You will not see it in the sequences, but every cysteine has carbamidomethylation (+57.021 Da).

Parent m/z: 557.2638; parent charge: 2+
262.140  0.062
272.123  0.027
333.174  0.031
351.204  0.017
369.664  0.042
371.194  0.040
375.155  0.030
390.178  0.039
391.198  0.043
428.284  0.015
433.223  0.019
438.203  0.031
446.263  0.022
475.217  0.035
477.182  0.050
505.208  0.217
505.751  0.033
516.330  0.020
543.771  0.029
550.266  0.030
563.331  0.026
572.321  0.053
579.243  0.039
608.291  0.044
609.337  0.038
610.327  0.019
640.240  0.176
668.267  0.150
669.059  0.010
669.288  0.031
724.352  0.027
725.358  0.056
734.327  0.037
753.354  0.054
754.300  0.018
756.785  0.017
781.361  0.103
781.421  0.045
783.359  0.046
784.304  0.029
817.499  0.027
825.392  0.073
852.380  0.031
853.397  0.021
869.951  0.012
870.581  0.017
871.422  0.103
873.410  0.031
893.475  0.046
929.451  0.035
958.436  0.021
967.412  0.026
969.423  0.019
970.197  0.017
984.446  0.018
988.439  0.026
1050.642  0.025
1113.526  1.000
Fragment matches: no ion series assigned
Shortlist: unidentified

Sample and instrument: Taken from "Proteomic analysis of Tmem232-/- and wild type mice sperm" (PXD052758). The material is from Mus musculus. Sample conditions: material: sperm from caudal epididymis; time: 8 weeks old; multiplexed genotypes: Tmem232 knockout and wild type. The sample was digested using trypsin. Measured on timsTOF Pro. Fragment m/z values are singly charged equivalents where a charge could be assigned, and as recorded otherwise.